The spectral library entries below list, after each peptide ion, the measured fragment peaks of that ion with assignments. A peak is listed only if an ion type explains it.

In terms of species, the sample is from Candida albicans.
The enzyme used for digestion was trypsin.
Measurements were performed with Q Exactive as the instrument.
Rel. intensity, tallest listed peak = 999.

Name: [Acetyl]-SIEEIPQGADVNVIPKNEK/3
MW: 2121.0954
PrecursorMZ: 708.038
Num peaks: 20
215.139 102 a2
226.119 184 internal-PQ
226.155 51 internal-PK
243.134 423 b2
244.093 60 internal-NE
258.144 61 y2-H2O
283.141 56 internal-PQG
329.147 73 internal-DVN
372.177 710 b3
390.201 111 y3
501.217 209 b4
597.336 52 y5-H2O
615.347 999 y5
728.430 140 y6
915.470 48 b17-NH3 2+
941.543 76 y8
1040.610 65 y9
1283.707 180 y12
1491.782 172 y14-NH3
1508.802 909 y14
Certainty: 0.99

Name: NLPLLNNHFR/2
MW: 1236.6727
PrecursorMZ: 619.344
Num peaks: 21
86.097 195 imm. L/I
120.081 18 imm. F
175.119 32 y1
183.149 112 internal-LP-CO
200.139 344 a2
211.144 111 internal-LP
228.134 48 b2
322.187 28 y2
325.187 26 b3
400.712 24 y6 2+
438.269 17 b4
442.218 14 y3-NH3
459.245 33 y3
573.288 38 y4
670.306 17 y5-NH3
687.331 199 y5
783.388 22 y6-NH3
800.417 316 y6
913.499 225 y7
993.526 107 y8-NH3
1010.552 999 y8
Certainty: 0.99

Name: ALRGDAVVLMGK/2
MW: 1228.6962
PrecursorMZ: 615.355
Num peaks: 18
86.097 414 imm. L/I
104.053 66 imm. M
129.102 301 y1-H2O
130.086 79 y1-NH3
147.113 108 y1
186.123 45 y2-H2O
204.134 243 y2
335.174 115 y3
448.258 54 y4
513.275 61 b5
683.384 224 b7
754.452 63 a8
782.453 429 b8
895.540 336 b9
998.581 66 a10
1026.580 74 b10
1083.602 86 b11
1229.703 999 parent
Certainty: 0.99